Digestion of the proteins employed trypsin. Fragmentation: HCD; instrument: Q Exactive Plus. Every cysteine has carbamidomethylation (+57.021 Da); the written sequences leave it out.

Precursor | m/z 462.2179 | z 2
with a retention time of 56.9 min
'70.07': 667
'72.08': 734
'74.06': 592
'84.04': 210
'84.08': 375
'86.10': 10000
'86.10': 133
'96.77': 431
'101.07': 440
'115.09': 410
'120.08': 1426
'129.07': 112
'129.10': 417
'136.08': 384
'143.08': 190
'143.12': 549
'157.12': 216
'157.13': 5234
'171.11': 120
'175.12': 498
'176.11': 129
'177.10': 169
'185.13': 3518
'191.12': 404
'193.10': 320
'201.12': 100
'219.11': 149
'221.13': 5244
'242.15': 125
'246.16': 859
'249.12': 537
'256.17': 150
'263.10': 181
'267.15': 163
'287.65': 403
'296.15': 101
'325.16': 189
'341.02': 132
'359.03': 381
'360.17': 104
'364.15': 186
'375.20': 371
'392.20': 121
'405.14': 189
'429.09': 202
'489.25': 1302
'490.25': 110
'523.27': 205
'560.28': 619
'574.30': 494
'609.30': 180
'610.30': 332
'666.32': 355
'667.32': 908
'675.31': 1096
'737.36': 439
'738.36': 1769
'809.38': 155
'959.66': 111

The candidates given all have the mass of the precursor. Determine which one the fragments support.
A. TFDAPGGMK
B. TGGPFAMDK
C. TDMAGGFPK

A; TFDAPGGMK. Matched fragment ions of the b and y series: 6 for A, 0 for B and 0 for C.

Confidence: 99%
Explained peaks:
ion	m/z
immonium P	70.07
a1	74.06
immonium K-17	84.08
immonium F	120.08
y1-18	129.10
a2	221.13
b2	249.12
b3	364.15
y4	392.20
y5	489.25
y6	560.28
y7	675.31
Looks chimeric with: LAAGSFEAR (2+, m/z 461.24): y1 175.12, b2 185.13, y2 246.16, b3 256.17, y3 375.20, y5 609.30, y6 666.32, y7 737.36